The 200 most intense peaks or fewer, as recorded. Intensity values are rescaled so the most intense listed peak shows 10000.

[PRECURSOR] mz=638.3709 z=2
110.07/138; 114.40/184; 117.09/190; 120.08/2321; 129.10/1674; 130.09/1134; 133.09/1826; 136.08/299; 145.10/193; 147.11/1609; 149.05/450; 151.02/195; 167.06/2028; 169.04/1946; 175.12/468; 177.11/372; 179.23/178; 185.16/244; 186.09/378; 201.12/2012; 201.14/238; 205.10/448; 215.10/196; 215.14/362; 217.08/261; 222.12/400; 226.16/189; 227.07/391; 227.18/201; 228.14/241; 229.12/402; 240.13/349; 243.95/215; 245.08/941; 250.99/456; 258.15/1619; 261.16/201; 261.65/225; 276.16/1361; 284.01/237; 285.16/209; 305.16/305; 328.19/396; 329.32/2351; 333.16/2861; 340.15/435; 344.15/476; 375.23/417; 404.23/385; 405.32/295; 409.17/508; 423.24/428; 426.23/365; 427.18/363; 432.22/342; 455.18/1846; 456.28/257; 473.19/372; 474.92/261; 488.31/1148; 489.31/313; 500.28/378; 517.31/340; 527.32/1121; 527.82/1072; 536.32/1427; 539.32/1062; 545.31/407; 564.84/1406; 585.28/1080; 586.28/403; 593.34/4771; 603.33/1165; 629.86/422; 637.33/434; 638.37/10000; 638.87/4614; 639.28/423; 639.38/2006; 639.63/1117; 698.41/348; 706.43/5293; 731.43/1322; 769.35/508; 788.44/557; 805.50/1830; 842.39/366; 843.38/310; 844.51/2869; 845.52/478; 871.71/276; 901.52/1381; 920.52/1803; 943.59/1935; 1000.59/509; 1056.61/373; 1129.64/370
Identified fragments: immonium F at 120.08; y1-H2O at 129.10; y1-NH3 at 130.09; y1 at 147.11; b2 at 205.10; y2-H2O at 258.15; y2 at 276.16; internal GQV at 285.16; a3 at 305.16; internal DIV at 328.19; b3 at 333.16; y3 at 375.23; a4 at 404.23; b4 at 432.22; internal VLKD at 456.28; y4 at 488.31; y9-H2O²⁺ at 527.32; y9²⁺ at 536.32; b5 at 545.31; y10²⁺ at 564.84; y5 at 603.33; precursor-NH3²⁺ at 629.86; precursor²⁺ at 638.37; precursor²⁺ 13C at 638.87; precursor²⁺ 13C2 at 639.38; y6 at 731.43; b7 at 788.44; y7 at 844.51; y7 13C at 845.52; b8 at 901.52; y8 at 943.59; b9 at 1000.59; b10 at 1129.64
Ranked matches:
  FGQVLKDIVEK (99%)
Mass error: +3.0 ppm | Source protein: Cobalamin binding intrinsic factor (CBLIF, P27352) | Location: 199-209 | Organism: Homo sapiens | Precursor neutral mass: 1274.727 Da

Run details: Sample from Homo sapiens. MS2 fragmentation method: HCD.